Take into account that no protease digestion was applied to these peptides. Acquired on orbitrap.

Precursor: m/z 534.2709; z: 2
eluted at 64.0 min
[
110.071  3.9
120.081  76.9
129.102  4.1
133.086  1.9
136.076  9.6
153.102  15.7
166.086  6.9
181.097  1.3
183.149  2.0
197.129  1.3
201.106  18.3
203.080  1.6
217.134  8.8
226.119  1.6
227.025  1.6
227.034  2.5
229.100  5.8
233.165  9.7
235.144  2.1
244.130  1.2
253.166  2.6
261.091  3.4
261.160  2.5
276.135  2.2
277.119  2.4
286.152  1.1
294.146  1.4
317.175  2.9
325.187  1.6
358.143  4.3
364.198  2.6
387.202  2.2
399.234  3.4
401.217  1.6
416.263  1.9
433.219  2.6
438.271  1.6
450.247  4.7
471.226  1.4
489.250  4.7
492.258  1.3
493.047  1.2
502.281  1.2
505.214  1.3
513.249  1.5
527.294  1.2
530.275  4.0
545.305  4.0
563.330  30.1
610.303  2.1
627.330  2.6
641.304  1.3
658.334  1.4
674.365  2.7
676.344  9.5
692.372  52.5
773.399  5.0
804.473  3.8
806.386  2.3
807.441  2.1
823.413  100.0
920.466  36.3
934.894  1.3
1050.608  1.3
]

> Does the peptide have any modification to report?
Modifications to report: none.

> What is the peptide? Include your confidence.
FPMELRQF (99%)

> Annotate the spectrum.
823.413 y6+ | 120.081 Imm-F | 692.372 y5+ | 920.466 y7+ | 563.330 y4+ | 201.106 int. PM-CO | 217.134 a2+ | 166.086 y1+ | 229.100 int. PM | 450.247 y3+ | 358.143 int. PME | 530.275 int. MELR | 261.091 int. ME | 399.234 int. ELR | 674.365 y5-H2O+ | 627.330 int. PMELR | 433.219 y3-NH3+ | 277.119 y2-NH3+ | 806.386 y6-NH3+ | 276.135 y2-H2O+ | 294.146 y2+ | 471.226 int. PMEL | 505.214 b4+ | 527.294 int. ELRQ